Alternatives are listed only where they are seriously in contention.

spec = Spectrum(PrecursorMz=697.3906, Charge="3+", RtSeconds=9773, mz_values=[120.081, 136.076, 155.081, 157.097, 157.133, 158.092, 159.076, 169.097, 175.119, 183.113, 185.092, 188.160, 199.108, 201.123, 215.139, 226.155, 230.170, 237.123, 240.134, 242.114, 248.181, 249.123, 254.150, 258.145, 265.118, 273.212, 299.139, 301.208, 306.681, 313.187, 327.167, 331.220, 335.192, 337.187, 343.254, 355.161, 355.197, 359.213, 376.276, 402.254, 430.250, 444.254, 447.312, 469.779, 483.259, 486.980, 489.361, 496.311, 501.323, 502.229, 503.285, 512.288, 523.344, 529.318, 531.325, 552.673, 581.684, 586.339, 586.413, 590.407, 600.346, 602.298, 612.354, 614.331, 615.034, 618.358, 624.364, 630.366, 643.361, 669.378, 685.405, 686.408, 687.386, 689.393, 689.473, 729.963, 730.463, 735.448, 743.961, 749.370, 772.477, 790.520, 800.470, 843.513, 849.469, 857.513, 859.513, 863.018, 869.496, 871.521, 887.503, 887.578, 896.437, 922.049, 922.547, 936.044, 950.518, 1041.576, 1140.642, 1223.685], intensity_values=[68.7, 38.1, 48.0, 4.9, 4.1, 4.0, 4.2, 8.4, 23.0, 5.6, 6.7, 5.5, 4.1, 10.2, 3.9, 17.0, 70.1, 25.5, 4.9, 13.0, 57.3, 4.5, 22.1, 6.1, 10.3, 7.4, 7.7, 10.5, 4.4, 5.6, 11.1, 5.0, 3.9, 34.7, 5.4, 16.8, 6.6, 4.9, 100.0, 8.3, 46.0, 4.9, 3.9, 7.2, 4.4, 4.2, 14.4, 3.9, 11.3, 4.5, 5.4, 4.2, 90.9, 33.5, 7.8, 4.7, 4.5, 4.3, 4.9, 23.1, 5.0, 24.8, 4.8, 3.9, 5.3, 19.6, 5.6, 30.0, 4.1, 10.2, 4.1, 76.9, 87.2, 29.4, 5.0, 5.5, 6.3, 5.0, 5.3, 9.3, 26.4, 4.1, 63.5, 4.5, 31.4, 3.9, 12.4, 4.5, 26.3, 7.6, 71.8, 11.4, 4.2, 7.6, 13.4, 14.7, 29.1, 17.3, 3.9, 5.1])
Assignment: [+229.1629]-AEVTGLSPGVTYYFK[+229.1629] (prob. 0.99)
Modified residues: a TMT 6/10/11-plex tag on the N-terminus and a TMT 6/10/11-plex tag on K15
Molecular formula: C93[13C]8H154N18[15N]2O27
Bond coverage: 13 of 14
Source protein: Fibronectin (FN1, P02751)
Position in protein: 962-976
Taxon: Homo sapiens
Peptide ends: one end was not made by the enzyme
Residues whose order the peaks leave open: P8-G9
Labelled peaks:
ion	m/z
immonium F	120.081
immonium Y	136.076
int PG	155.081
int GV	157.097
int TG	159.076
int VT-H2O	183.113
int SP	185.092
int VT	201.123
tag ion	230.170
int TY-CO	237.123
int VTG-H2O	240.134
int SPG	242.114
int PGV	254.150
int VTG	258.145
int TY	265.118
a1	273.212
b1	301.208
y3-NH3^2	335.192
int GLSP	355.197
y1	376.276
a2	402.254
b2	430.250
a3	501.323
y2	523.344
b3	529.318
b4-H2O	612.354
b4	630.366
b5-H2O	669.378
y3	686.408
b5	687.386
a6	772.477
b6	800.470
y4	849.469
a7	859.513
b7-H2O	869.496
b7	887.503
y5	950.518
b9	1041.576
b10	1140.642
b11-H2O	1223.685

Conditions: The sample was sourced from Homo sapiens. Sample details: material: lung tissue; clinical group: never-smoker lung adenocarcinoma without EGFR or ALK alteration; extract: tryptic peptides, high-pH reversed-phase fraction, global proteome; fraction: 12. Protein cleavage by trypsin. Instrument used: Q Exactive. Fragmentation used: HCD.